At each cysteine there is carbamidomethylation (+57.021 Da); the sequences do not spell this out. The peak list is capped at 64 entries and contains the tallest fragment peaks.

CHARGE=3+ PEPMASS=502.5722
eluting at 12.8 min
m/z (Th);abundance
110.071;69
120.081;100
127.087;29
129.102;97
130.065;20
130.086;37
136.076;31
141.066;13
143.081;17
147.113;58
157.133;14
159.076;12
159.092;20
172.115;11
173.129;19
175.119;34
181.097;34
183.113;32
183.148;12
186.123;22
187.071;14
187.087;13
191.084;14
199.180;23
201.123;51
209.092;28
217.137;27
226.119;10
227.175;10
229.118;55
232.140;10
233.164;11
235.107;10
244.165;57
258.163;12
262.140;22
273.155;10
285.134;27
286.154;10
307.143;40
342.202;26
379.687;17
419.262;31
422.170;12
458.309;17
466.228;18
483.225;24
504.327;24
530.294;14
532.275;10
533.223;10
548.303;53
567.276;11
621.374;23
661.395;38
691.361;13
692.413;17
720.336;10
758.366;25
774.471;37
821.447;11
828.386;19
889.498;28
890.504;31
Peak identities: [(147.113, "y1 +K"), (262.140, "y2 +D"), (466.228, "y4 +GF"), (567.276, "y5 +T"), (828.386, "y8 +GGF"), (483.225, "y9^2 +H"), (129.102, "y1-18"), (130.086, "y1-17"), (209.092, "b2-18"), (110.071, "Imm-H"), (120.081, "Imm-F")]
Putative peptide: EPNSLHGGFTGFDK - 0.90
Modified residues: none | Calculated monoisotopic mass: 1504.6947 Da | Mass error: +0.1 ppm | Matched intensity: 29% | Bonds covered: 6 of 13 | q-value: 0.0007 | Order not shown by the fragments: E1-L5, G7-F9, G11-F12

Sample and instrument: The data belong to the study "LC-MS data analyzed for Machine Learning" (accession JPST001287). The material is from Mus musculus. Liver homogenized in phase-transfer surfactant, reduced (TCEP), alkylated (iodoacetamide), digested with trypsin and Lys-C, StageTip C18 desalted; optional light/heavy dimethyl labelling; nanoLC (EASY-nLC 1000, C18) with Q Exactive MS/MS. Recorded for this sample: strain: C57BL/6; material: liver; health: healthy adult male; extract: tryptic and Lys-C peptides. The proteins had been digested by trypsin. Acquired on Q Exactive.